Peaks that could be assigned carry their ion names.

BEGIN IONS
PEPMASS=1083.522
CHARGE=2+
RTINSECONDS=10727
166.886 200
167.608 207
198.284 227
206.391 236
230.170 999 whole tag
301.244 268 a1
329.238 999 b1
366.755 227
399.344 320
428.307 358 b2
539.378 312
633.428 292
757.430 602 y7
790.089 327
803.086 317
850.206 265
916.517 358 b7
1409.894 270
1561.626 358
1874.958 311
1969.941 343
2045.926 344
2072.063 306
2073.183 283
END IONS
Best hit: [TMT6plex]-VVSGMVNC[Methylthio]NDDQGVLQGR [0.60]
Observed mass: 2165.029 Da

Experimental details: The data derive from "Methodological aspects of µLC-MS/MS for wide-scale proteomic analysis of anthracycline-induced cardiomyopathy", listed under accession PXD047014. Sample species: Oryctolagus cuniculus. Conditions of this sample: strain: New Zealand White; material: left ventricular myocardium; tmt channels: daunorubicin-treated and saline control, 3 animals each. Proteolysis: trypsin. Instrument used: Q Exactive. Fragmentation used: HCD.